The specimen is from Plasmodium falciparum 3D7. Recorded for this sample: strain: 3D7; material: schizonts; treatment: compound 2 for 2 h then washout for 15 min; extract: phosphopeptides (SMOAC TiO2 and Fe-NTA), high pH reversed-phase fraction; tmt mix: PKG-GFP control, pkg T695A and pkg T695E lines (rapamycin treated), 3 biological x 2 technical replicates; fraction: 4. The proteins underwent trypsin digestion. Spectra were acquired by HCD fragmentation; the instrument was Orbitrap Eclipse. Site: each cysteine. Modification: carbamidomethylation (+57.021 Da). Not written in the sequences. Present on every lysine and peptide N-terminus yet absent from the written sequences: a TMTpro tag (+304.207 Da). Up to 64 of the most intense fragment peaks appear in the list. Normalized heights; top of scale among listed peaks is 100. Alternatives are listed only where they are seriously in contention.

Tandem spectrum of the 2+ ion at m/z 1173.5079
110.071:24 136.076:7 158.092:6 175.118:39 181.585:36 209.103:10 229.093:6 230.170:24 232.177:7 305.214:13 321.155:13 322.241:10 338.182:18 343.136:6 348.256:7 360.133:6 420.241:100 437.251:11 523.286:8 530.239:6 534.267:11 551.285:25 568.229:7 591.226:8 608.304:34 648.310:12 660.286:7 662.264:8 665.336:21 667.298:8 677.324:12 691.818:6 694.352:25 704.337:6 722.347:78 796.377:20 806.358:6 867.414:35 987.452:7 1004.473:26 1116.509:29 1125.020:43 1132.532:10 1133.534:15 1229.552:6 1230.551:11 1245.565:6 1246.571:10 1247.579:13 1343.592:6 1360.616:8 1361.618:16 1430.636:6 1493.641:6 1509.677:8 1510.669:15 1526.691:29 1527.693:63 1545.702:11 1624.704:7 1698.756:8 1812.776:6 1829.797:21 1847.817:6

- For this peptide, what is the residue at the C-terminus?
  Arginine, written R.

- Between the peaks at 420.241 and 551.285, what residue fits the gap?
  The observed gap, 131.044, agrees with the residue mass of methionine (M), 131.040.

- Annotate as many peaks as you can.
  110.071 is imm(H); 136.076 is imm(Y); 158.092 is y1-NH3; 175.118 is y1; 209.103 is int. HA; 229.093 is int. NN; 305.214 is cleaved tag; 321.155 is y2-NH3; 338.182 is y2; 360.133 is int. MNN; 420.241 is b1; 437.251 is y3; 523.286 is a2; 534.267 is y4-NH3; 551.285 is b2; 608.304 is b3; 648.310 is y5-NH3; 665.336 is y5; 694.352 is a4; 704.337 is b4-H2O; 722.347 is b4; 796.377 is y6; 867.414 is y7; 987.452 is y8-NH3; 1004.473 is y8; 1116.509 is b8-H3PO4; 1132.532 is y9; 1229.552 is y10-NH3; 1246.571 is y10; 1247.579 is y10 isotope; 1343.592 is y11-NH3; 1360.616 is y11; 1526.691 is y13-H3PO4

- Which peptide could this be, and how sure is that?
  DMGNPS(+79.97)NNQHAMNNVYR 0.99